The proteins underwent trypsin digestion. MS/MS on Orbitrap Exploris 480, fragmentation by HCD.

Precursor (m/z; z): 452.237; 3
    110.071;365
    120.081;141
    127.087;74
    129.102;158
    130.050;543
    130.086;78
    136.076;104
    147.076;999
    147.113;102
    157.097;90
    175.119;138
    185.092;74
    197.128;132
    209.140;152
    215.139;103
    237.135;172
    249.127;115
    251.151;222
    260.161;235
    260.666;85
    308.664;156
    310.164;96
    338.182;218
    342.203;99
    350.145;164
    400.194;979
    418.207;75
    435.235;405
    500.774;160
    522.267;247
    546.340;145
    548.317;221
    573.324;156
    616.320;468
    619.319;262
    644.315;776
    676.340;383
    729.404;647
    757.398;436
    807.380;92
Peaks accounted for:
175.119  y1 +R
522.267  y4 +SPY
619.319  y5 +P
310.164  y5(2+)
676.340  y6 +G
807.380  y7 +M
251.151  b2 +IH
338.182  b3 +S
435.235  b4 +P
548.317  b5 +I
418.207  y3-NH3
110.071  H immonium
136.076  Y immonium
Sequence: IHSPIMGPSPYR
Probability: 99%
Modifications: none
Calculated mass: 1353.6863 Da
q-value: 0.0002